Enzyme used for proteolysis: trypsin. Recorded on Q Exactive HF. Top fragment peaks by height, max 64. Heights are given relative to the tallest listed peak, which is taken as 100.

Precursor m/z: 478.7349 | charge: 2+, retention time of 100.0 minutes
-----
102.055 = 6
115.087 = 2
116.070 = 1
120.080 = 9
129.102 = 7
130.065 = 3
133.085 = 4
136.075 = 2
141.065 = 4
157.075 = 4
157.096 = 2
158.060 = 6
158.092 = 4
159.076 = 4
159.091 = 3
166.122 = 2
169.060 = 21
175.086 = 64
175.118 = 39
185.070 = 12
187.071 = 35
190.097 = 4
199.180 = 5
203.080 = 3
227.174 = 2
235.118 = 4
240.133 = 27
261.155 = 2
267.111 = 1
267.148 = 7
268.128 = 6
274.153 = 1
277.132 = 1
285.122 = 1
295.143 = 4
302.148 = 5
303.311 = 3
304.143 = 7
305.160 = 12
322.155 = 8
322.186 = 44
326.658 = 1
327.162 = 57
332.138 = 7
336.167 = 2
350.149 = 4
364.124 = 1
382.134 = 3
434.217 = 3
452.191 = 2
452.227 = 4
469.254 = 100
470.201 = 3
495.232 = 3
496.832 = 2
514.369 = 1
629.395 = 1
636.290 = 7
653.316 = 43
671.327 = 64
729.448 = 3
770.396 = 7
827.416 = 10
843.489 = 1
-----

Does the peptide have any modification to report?
Yes: oxidation on W4.

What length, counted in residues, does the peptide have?
7 amino acid residues.

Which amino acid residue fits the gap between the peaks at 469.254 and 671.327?
gap=202.073; residue=tryptophan (W) with oxidation; residue mass=202.074

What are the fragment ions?
469.254 y3, 671.327 y4, 322.186 y2, 653.316 y4-H2O, 175.118 y1, 187.071 b2, 169.060 b2-H2O, 305.160 y2-NH3, 827.416 y6, 120.080 imm. F, 322.155 internal W(ox)F-CO, 770.396 y5, 129.102 internal GV-CO, 267.148 internal FF-CO, 268.128 b3-H2O, 102.055 a1, 302.148 internal VW(ox), 452.227 y3-NH3, 158.092 y1-NH3, 159.076 a2, 295.143 internal FF, 350.149 internal W(ox)F, 159.091 imm. W, 470.201 b4-H2O, 336.167 y4²⁺, 157.096 internal GV, 274.153 internal VW(ox)-CO

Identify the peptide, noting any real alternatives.
EGVW(ox)FFR, probability 90%

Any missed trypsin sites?
None present.